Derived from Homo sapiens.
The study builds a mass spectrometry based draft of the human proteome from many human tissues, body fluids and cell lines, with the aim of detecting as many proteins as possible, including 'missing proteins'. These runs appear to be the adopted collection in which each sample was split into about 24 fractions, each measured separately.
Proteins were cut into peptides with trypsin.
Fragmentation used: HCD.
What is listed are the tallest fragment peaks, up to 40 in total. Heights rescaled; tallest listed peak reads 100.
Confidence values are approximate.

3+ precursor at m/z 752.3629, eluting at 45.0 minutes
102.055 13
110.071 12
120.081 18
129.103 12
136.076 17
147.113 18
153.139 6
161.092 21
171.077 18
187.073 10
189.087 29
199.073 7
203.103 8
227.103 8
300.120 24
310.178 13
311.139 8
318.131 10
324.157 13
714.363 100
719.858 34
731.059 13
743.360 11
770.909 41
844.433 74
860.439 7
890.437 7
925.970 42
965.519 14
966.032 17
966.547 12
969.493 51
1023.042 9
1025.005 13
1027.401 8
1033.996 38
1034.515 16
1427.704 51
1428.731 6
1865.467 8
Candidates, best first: {"STESYFIPEVRIYDSGTYK": "probable, 90%"}
Molecular formula: C103H151N23O34
Calculated mass: 2254.0794 Da
Precursor error: -5.5 ppm
Cleavages seen: 8 of 18
Residues whose order the peaks leave open: S1-T2, P8-T17
Ion assignments:
147.113,y1
310.178,y2
1427.704,y12
714.363,y12^2
770.909,y13^2
844.433,y14^2
925.970,y15^2
969.493,y16^2
1033.996,y17^2
189.087,b2
318.131,b3
129.103,y1-18
1025.005,y17-18^2
171.077,b2-18
300.120,b3-18
161.092,a2
227.103,int PE
311.139,int YF
102.055,imm. E
120.081,imm. F
136.076,imm. Y